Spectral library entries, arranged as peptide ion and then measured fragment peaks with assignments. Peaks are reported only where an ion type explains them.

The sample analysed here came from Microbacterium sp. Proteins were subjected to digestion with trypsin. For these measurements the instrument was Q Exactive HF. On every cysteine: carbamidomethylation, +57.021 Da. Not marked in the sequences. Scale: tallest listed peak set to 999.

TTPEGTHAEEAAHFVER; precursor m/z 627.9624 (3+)
159.076 74 int. GT
175.106 999 a2
199.108 424 int. TP
203.103 590 b2
209.103 176 int. HA
227.102 419 int. PE
284.126 88 int. PEG
304.162 67 y2
367.171 75 int. GTHA
403.231 86 y3
522.231 90 int. PEGTH
550.297 583 y4
687.357 333 y5
758.390 187 y6
829.427 113 y7
958.475 89 y8
1087.517 277 y9
1158.555 285 y10
P(correct): 0.99

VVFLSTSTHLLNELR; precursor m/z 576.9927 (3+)
120.081 815 F immonium
158.092 21 y1-NH3
171.149 999 a2
175.119 181 y1
199.144 438 b2
201.123 19 int. LS
219.148 59 int. VF-CO
233.164 325 int. FL-CO
239.114 22 int. TH
247.143 52 int. VF
261.159 149 int. FL
288.203 253 y2
346.213 77 b3
348.193 26 int. FLS
531.288 100 y4
635.840 20 y11^2
644.371 178 y5
757.459 191 y6
894.509 143 y7
995.560 68 y8
1082.588 92 y9
1183.644 30 y10
1270.665 88 y11
1271.675 114 y11 isotope
P(correct): 0.99

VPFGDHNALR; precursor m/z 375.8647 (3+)
86.097 999 L/I immonium
87.056 56 N immonium
110.072 498 H immonium
120.081 542 F immonium
157.134 291 int. AL-CO
158.093 47 y1-NH3
169.134 218 a2
175.119 455 y1
185.129 85 int. AL
197.129 53 b2
205.097 53 int. FG
217.134 665 int. PF-CO
245.127 168 int. PF
271.179 37 y2-NH3
288.203 120 y2
359.240 281 y3
391.699 35 y7^2
417.177 114 int. PFGD
465.236 118 y8^2
473.283 511 y4
610.341 341 y5
725.371 102 y6
782.392 420 y7
929.459 212 y8
P(correct): 0.99

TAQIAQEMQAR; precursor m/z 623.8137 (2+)
86.097 87 L/I immonium
101.071 999 Q immonium
145.097 403 a2
155.081 87 b2-H2O
158.093 21 y1-NH3
173.092 406 b2
175.119 112 y1
200.103 150 int. AQ
214.155 181 int. QI-CO
242.149 77 int. QI
246.157 89 y2
283.139 19 b3-H2O
284.125 15 b3-NH3
301.150 485 b3
313.186 27 int. AQI
374.215 83 y3
386.238 19 a4
414.236 51 b4
505.253 171 y4
634.296 221 y5
745.330 61 y6-NH3
762.355 377 y6
816.365 27 y7-NH3
833.395 909 y7
946.478 504 y8
1057.507 75 y9-NH3
1074.545 180 y9
P(correct): 0.99

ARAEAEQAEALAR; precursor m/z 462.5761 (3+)
101.071 300 Q immonium
102.056 875 E immonium
175.120 368 y1
201.087 405 int. AE
246.155 651 y2
359.241 223 y3
430.275 999 y4
499.262 767 b5
559.328 644 y5
628.306 871 b6
630.361 828 y6
P(correct): 0.99